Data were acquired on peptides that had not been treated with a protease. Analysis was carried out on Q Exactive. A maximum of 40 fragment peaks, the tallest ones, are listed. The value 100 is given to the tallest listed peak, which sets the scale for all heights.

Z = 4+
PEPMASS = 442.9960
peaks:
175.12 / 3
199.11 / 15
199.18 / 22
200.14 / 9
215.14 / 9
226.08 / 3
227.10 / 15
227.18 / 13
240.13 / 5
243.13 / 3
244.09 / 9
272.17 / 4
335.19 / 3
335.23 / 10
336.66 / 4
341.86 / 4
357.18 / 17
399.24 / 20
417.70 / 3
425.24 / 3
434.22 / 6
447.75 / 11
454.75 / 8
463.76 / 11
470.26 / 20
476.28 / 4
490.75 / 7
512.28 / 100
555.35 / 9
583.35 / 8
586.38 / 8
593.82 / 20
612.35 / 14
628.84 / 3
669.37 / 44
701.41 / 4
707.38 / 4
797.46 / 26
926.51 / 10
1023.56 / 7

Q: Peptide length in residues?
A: The peptide is 15 residues long.

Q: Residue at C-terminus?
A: D (aspartate).

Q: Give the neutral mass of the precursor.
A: The value is 1767.955 Da, the product of (m/z − 1.00728) and 4.

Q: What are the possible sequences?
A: ILENIYPEKGPKRPD
Certainty: secure, 99%

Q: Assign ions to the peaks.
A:
| m/z | ion |
|---|---|
| 612.35 | y5 |
| 669.37 | y6 |
| 335.19 | y6(2+) |
| 797.46 | y7 |
| 399.24 | y7(2+) |
| 926.51 | y8 |
| 463.76 | y8(2+) |
| 1023.56 | y9 |
| 512.28 | y9(2+) |
| 341.86 | y9(3+) |
| 593.82 | y10(2+) |
| 707.38 | y12(2+) |
| 227.18 | b2 |
| 470.26 | b4 |
| 583.35 | b5 |
| 454.75 | y8-18(2+) |
| 199.18 | a2 |
| 555.35 | a5 |
| 199.11 | internal-PE-28 |
| 215.14 | internal-LE-28 |
| 226.08 | internal-EN-18 |
| 227.10 | internal-PE |
| 243.13 | internal-LE |
| 244.09 | internal-EN |
| 357.18 | internal-LEN |

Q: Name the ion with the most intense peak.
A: m/z 512.28 is due to y9(2+), that is, the last 9 residues (PEKGPKRPD), charge 2+.

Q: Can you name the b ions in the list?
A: b2, b4 and b5.